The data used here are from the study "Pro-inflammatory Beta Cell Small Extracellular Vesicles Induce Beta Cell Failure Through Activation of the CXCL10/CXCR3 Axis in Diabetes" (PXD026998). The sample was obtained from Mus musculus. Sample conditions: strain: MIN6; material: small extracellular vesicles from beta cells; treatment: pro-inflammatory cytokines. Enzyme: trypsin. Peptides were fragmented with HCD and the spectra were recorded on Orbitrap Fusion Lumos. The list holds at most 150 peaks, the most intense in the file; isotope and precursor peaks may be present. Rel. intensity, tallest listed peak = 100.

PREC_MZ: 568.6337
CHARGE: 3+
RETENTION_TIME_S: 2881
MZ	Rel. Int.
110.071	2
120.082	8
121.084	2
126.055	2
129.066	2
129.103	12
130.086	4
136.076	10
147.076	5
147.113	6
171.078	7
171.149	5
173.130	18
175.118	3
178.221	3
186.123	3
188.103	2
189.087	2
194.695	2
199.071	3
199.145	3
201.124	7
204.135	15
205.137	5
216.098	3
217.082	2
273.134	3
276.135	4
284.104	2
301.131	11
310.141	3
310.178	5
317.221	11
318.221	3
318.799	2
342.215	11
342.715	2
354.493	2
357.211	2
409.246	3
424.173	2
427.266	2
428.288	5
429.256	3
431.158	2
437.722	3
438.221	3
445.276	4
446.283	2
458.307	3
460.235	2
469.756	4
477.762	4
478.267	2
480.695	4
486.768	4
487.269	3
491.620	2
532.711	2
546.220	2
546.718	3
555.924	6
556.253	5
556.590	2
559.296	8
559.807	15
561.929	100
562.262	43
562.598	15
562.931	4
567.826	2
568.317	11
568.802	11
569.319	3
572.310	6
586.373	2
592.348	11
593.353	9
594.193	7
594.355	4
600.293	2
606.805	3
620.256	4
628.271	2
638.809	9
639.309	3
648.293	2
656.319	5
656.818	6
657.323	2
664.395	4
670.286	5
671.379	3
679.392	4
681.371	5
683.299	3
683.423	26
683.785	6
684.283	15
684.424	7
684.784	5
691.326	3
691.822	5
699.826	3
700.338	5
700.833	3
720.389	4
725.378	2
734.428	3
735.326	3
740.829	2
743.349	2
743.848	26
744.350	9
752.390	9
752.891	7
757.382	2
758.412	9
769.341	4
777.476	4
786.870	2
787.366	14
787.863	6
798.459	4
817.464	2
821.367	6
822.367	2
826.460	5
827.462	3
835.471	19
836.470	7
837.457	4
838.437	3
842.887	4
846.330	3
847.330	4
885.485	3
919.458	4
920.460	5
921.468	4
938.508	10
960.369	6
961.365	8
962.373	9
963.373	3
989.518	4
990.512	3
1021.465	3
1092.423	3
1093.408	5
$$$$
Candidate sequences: {"TVKVPM(ox)M(ox)SDPQAVLR": "firm"}
Mods: oxidation on M6 and oxidation on M7
Monoisotopic mass: 1702.8746 Da
Share of listed intensity explained: 15%
Bond coverage: 8 of 14
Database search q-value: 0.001
Protein: Pigment epithelium-derived factor (SERPINF1, Q95121)
Taxon: Bos taurus
Precursor neutral mass: 1702.879 Da
Fragment ions: {"173.13": "a2", "175.12": "y1", "201.12": "b2", "342.22": "y6^2", "342.72": "y6^2+i", "428.29": "b4", "458.31": "y4", "586.37": "y5", "606.81": "y11-64^2", "638.81": "y11^2", "639.31": "y11^2+i", "683.42": "y6", "684.42": "y6+i", "700.34": "b13-17^2", "720.39": "y13-64^2", "752.39": "y13^2", "752.89": "y13^2+i", "798.46": "y7", "885.49": "y8", "1021.47": "b9"}
Apparently also in the isolation window: ESYSVYVYK/2 at m/z 569.28, with y1 147.11, b2 217.08, y2 310.18, y3 409.25, y4 572.31, y5 671.38, y6 758.41